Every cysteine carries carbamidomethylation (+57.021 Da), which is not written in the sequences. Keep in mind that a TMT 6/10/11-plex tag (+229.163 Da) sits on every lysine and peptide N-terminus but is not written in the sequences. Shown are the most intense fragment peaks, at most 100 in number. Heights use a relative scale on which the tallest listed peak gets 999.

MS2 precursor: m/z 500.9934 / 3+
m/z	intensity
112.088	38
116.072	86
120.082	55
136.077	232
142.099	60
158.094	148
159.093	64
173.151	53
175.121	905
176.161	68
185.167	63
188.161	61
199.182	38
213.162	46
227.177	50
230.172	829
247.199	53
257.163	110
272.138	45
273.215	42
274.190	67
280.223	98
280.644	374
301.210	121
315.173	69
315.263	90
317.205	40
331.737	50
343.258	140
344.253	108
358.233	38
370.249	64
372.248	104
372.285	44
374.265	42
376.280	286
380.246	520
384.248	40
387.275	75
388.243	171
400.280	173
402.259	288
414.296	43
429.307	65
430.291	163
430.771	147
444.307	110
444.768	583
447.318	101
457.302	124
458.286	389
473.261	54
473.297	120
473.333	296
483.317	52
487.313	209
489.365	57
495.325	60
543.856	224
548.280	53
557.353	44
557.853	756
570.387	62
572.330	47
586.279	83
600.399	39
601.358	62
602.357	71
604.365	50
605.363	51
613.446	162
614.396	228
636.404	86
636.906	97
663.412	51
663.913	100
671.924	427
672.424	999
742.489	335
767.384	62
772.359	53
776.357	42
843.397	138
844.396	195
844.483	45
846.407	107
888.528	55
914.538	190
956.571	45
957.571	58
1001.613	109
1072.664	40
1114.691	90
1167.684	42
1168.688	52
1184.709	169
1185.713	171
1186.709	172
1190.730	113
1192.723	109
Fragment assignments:
- 175.121: y(1) +R
- 274.190: y(2) +V
- 387.275: y(3) +L
- 613.446: y(5) +LL
- 742.489: y(6) +E
- 914.538: y(8) +GD
- 380.246: b(3)++ +KGD
- 888.528: b(4) +E
- 444.768: b(4)++
- 1001.613: b(5) +L
- 1114.691: b(6) +L
- 557.853: b(6)++
- 614.396: b(7)++ +L
- 158.094: y(1)-NH3
- 257.163: y(2)-NH3
- 370.249: y(3)-NH3
- 112.088: R-NH3 immonium
- 230.172: tag ion
Candidate: KGDELLLVR (99%)
PTMs: only the fixed ones
Formula: C62[13C]8H123N15[15N]2O18
Share of listed intensity explained: 36%
Cleavages seen: 7 of 8
Organism: Desulfitobacterium hafniense
Neutral mass: 1499.958 Da
Stretches of unproven order: G2-D3

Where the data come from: Material from Desulfitobacterium hafniense DCB-2 was analysed. Conditions of this sample: strain: DCB-2; material: cells; extract: OFF-Gel peptide fraction; fraction: 07. Proteolysis: trypsin. Fragment spectra were generated by HCD and measured on Orbitrap Fusion Lumos.